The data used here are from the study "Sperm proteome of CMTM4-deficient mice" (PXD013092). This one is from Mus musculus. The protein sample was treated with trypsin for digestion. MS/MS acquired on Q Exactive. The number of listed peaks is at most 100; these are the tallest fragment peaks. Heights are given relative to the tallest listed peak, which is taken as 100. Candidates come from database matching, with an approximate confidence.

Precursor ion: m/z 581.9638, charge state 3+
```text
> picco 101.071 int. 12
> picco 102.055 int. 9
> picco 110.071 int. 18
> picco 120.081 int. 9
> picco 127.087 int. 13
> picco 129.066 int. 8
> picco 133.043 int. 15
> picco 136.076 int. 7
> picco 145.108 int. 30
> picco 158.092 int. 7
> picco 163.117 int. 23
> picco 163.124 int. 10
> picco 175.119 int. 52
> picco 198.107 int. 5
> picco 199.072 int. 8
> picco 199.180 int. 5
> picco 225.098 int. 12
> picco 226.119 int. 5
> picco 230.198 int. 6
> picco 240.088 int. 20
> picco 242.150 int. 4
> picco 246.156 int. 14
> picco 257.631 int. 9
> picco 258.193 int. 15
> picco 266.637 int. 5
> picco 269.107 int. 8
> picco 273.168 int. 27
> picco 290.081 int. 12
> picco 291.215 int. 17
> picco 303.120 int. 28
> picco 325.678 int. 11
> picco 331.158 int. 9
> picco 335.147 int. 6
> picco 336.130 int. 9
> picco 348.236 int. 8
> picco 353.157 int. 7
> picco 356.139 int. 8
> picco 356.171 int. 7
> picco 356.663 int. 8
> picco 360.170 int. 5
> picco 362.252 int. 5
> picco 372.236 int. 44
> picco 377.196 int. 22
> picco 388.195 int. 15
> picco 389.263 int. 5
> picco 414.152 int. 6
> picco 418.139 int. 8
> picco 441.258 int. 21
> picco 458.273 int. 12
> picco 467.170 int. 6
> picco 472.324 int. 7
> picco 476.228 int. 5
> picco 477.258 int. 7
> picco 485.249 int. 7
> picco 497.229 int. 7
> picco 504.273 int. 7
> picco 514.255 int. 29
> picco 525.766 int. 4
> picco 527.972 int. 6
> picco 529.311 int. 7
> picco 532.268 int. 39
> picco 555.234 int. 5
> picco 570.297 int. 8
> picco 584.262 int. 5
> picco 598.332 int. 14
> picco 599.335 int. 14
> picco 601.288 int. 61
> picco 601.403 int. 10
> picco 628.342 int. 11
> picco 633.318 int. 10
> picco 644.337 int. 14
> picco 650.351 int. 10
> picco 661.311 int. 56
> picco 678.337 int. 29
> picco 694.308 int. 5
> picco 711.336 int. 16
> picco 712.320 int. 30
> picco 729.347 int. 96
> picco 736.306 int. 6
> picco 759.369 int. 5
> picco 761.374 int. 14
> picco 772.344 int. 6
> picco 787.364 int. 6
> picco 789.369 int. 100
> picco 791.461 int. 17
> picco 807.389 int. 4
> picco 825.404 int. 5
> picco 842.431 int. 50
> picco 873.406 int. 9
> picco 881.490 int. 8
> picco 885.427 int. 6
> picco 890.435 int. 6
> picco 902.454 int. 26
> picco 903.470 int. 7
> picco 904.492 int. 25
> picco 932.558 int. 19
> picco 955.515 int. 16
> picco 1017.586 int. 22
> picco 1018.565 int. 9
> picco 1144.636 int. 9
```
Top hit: [iTRAQ4plex]-QVC[Carbamidomethyl]EQLIQSHMAR
Confidence in the match: firm
Modified residues: an iTRAQ 4-plex tag on the N-terminus and carbamidomethylation on C3 | Monoisotopic mass: 1742.8678 Da | Intensity explained: 61% | Backbone bonds with an ion: 12 of 12 | Protein match: Collagen alpha-1(XIV) chain (Col14a1, Q80X19) | Position in protein: 1623-1635 | Neutral mass: 1742.870 Da
Identified fragments:
- 789.369: b5
- 729.347: y6
- 601.288: y5
- 661.311: b4
- 175.119: y1
- 842.431: y7
- 372.236: b2
- 532.268: b3
- 712.320: y6-NH3
- 145.108: intact tag
- 514.255: y4
- 273.168: b1
- 902.454: b6
- 377.196: y3
- 110.071: immonium H
- 711.336: y6-H2O
- 955.515: y8
- 133.043: immonium C(cam)
- 246.156: y2
- 761.374: a5
- 101.071: immonium Q
- 290.081: int(C[Carbamidomethyl]E)
- 225.098: int(SH)
- 633.318: a4
- 102.055: immonium E
- 257.631: y4(2+)
- 356.663: y6-NH3(2+)
- 356.139: int(SHM)
- 418.139: int(C[Carbamidomethyl]EQ)
- 269.107: int(HM)
- 356.171: y6-H2O(2+)
- 497.229: y4-NH3
- 504.273: a3
- 158.092: y1-NH3
- 353.157: int(QSH)
- 772.344: b5-NH3
- 335.147: int(QSH-H2O)
- 885.427: b6-NH3
- 584.262: y5-NH3
- 825.404: y7-NH3
- 360.170: y3-NH3
- 242.150: int(QL)